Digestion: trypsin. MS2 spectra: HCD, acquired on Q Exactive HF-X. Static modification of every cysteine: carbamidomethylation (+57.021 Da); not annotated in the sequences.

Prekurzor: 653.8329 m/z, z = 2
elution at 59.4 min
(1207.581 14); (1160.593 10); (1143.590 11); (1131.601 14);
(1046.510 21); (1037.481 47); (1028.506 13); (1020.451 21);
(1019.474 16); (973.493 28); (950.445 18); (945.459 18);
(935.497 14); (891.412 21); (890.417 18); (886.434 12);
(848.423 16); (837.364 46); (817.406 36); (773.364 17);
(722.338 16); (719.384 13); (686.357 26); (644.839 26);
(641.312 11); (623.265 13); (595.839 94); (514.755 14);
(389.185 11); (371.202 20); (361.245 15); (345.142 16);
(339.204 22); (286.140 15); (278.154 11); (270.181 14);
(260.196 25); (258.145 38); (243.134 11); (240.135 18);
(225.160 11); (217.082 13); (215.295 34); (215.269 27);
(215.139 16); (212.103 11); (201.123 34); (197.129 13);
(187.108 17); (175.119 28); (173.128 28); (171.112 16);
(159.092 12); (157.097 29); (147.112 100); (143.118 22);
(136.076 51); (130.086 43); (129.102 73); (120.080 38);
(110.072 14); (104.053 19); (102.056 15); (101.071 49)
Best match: VGLSLDVEM[+15.9949]EAK (prob. 99%)
Molecular formula: C55H95N13O21S
Matched intensity: 40%
Backbone bonds with an ion: 8 of 11
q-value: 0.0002
Precursor neutral mass: 1305.651 Da
Annotation:
m/z 147.112: y1
m/z 623.265: y5
m/z 722.338: y6
m/z 837.364: y7
m/z 950.445: y8
m/z 1037.481: y9
m/z 1207.581: y11
m/z 157.097: b2
m/z 270.181: b3
m/z 130.086: y1-NH3
m/z 201.123: y2-NH3
m/z 773.364: y7-CH4SO
m/z 1019.474: y9-H2O
m/z 1020.451: y9-NH3
m/z 1143.590: y11-CH4SO
m/z 339.204: b4-H2O
m/z 129.102: a2
m/z 240.135: internal GLS-H2O
m/z 258.145: internal GLS
m/z 102.056: imm(E)
m/z 104.053: imm(M)